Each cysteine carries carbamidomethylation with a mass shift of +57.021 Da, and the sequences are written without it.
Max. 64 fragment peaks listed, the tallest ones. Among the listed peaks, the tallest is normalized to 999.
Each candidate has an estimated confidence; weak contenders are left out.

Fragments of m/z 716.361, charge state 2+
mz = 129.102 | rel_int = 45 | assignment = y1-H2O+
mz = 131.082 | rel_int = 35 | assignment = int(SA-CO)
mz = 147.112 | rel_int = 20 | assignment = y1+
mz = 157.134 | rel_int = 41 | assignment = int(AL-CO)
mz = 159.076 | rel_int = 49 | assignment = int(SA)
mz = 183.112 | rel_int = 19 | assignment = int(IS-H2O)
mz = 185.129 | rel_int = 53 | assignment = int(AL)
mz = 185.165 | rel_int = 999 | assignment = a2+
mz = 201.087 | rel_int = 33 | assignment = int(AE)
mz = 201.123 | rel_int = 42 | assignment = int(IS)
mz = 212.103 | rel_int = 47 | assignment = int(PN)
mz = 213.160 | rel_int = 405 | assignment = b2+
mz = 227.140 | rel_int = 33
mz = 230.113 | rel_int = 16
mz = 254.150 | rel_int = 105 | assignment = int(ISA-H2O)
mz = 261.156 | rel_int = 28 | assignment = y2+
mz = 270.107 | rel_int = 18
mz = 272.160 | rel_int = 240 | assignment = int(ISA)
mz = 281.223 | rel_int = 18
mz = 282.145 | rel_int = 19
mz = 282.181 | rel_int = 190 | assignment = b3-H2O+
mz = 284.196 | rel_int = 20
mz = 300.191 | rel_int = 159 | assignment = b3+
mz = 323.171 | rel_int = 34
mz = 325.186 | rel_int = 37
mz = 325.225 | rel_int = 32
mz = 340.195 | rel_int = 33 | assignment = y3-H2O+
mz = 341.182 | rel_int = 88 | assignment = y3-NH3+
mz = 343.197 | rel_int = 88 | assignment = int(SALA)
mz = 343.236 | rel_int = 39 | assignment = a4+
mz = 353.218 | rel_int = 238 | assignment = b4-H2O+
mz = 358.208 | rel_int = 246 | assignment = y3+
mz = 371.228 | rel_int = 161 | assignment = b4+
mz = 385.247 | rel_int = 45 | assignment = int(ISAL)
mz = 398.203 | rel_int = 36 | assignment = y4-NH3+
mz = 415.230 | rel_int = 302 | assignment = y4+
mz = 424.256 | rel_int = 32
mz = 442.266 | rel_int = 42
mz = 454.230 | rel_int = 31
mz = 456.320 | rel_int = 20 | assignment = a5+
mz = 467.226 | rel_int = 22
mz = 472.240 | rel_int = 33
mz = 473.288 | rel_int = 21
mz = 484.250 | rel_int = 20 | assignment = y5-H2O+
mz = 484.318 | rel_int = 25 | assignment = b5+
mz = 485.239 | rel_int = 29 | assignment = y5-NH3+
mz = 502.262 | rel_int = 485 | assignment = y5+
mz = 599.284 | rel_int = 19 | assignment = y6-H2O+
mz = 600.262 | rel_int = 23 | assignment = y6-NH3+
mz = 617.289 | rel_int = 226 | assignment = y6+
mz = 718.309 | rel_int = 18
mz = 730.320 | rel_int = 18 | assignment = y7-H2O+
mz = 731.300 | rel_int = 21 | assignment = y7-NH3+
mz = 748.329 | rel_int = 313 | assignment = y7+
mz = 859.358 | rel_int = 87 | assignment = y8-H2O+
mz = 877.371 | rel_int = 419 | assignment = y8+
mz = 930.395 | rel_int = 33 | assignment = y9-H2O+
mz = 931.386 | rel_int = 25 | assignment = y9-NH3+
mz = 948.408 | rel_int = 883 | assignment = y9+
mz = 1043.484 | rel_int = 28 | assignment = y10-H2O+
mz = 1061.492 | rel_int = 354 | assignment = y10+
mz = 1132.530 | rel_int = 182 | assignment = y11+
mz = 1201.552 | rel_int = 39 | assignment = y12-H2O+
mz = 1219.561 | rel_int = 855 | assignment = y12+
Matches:
* VISALAEMDSGPNK	99%
Formula: C60H102N16O22S; Calculated mass: 1430.7075 Da; Bonds covered: 12 of 13

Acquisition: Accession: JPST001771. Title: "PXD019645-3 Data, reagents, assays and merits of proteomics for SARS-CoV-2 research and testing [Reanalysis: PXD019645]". The sample: material: cells. The proteins underwent trypsin digestion. For these measurements the instrument was Orbitrap Fusion Lumos.